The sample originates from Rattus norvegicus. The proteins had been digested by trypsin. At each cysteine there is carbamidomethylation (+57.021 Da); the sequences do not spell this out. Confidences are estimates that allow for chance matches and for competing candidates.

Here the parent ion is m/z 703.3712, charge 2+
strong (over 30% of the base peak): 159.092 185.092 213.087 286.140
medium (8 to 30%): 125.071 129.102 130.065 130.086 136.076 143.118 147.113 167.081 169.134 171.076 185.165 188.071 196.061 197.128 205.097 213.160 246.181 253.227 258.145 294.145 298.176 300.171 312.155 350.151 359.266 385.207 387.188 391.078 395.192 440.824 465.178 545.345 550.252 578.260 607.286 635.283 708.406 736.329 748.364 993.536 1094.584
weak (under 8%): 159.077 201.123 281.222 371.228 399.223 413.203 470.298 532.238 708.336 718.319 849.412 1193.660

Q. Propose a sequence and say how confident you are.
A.
- DPVTGLDYWIVK, 0.99

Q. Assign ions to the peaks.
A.
mz,ion
129.102,y1-18
130.086,y1-17
136.076,immonium Y
147.113,y1
159.077,int. TG
159.092,immonium W
169.134,int. PV-28
185.092,a2
185.165,int. IV-28
197.128,int. PV
201.123,int. VT
213.087,b2
213.160,int. IV
246.181,y2
258.145,int. VTG
286.140,int. GLD
294.145,b3-18
298.176,int. PVT
300.171,int. WI
312.155,b3
350.151,int. YW
359.266,y3
371.228,int. VTGL
385.207,a4
387.188,int. TGLD
395.192,b4-18
413.203,b4
465.178,int. DYW
545.345,y4
578.260,int. LDYW
708.406,y5
993.536,y8
1094.584,y9
1193.660,y10

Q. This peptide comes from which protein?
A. Dipeptidyl peptidase 1 (Ctsc, P80067), residues 414 to 425.

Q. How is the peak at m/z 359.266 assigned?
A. The ion at m/z 359.266 is y3, corresponding to the last 3 residues (IVK), charge 1+.